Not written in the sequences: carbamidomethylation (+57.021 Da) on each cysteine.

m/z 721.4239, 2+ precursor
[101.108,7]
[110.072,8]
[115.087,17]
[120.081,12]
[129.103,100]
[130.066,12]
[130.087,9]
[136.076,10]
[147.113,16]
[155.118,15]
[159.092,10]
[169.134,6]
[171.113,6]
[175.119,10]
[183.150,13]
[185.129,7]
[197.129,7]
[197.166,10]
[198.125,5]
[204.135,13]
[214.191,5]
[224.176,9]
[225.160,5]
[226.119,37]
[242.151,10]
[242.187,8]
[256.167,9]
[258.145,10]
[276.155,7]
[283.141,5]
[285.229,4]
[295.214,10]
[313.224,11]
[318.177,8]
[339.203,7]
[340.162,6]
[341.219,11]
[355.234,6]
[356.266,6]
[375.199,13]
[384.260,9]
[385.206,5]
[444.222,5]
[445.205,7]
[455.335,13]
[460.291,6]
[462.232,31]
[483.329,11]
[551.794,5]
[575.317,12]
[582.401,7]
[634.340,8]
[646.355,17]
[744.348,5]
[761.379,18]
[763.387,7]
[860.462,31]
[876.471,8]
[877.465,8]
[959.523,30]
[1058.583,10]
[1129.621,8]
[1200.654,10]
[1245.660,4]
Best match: KLAAVVVDALSGNGK
Certainty: 99%
PTMs: none
Chemical formula: C63H112N18O20
Mass error: +2.2 ppm
Backbone bonds with an ion: 13 of 14
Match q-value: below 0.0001
Source protein: 3-oxoacyl-(Acyl-carrier-protein) reductase (NCU04592, Q1K625)
Position in protein: 237-251
Species: Neurospora crassa
Residues the ladder does not order: K1-L2
Fragment annotation: 147.113 [y1], 204.135 [y2], 318.177 [y3], 375.199 [y4], 462.232 [y5], 575.317 [y6], 646.355 [y7], 761.379 [y8], 959.523 [y10], 1058.583 [y11], 1129.621 [y12], 1200.654 [y13], 242.187 [b2], 313.224 [b3], 384.260 [b4], 483.329 [b5], 582.401 [b6], 129.103 [y1-H2O], 130.087 [y1-NH3], 444.222 [y5-H2O], 445.205 [y5-NH3], 744.348 [y8-NH3], 224.176 [b2-H2O], 225.160 [b2-NH3], 295.214 [b3-H2O], 101.108 [a1], 214.191 [a2], 285.229 [a3], 356.266 [a4], 455.335 [a5], 171.113 [int(AV)], 185.129 [int(LA)], 242.151 [int(AAV)], 256.167 [int(LAA)], 258.145 [int(LSG)], 341.219 [int(AAVV)], 355.234 [int(LAAV)], 385.206 [int(VVDA)]

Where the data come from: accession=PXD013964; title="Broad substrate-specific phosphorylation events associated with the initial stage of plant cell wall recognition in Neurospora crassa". Source organism: Neurospora crassa. Sample conditions: strain: FGSC 2489; genotype: wild type; medium: Vogel's salts, pre-grown on 2% sucrose; treatment: cellobiose; dose: 0.5%; time: 2 minute. The peptides result from digestion with trypsin. Acquisition was done on Q Exactive.